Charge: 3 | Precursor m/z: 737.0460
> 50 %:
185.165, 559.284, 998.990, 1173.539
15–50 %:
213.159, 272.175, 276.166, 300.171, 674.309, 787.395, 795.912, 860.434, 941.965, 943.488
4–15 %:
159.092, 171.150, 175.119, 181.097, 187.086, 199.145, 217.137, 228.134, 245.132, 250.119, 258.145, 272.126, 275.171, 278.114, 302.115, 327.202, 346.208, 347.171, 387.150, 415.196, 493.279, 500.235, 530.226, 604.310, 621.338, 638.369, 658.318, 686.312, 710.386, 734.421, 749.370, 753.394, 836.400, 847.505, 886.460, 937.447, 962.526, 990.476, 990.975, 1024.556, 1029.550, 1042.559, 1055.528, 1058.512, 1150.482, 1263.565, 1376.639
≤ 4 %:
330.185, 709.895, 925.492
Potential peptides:
1) VINYEGDRTAQDIIQFAQK: 0.99
Modified residues: none | Calculated monoisotopic mass: 2208.1175 Da | Error: -0.6 ppm | Explained intensity: 40% | Backbone bonds with an ion: 13 of 18 | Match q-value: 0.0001 | Protein: Thioredoxin domain-containing protein (NEMVEDRAFT_v1g242699, A7S406) | Residues: 107-125 | Organism: Nematostella vectensis | Measured neutral mass: 2208.116 Da
Ion assignments:
y17++	998.990
a2	185.165
y14-NH3++	787.395
b2	213.159
y15++	860.434
y14++	795.912
y16++	941.965
y6	734.421
y17-NH3++ isotope	990.975
b3	327.202
y3	346.208
y4	493.279
b6-H2O	658.318
y5	621.338
y17-NH3++	990.476
y2-NH3	258.145
y18++	1055.528
y8	962.526
y7	847.505
y2	275.171
y5-NH3	604.310
internal QFA	347.171
y12++	709.895

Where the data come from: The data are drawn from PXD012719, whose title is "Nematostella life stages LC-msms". The sample comes from Nematostella vectensis. The digesting enzyme was trypsin. Data were collected with HCD fragmentation on Q Exactive.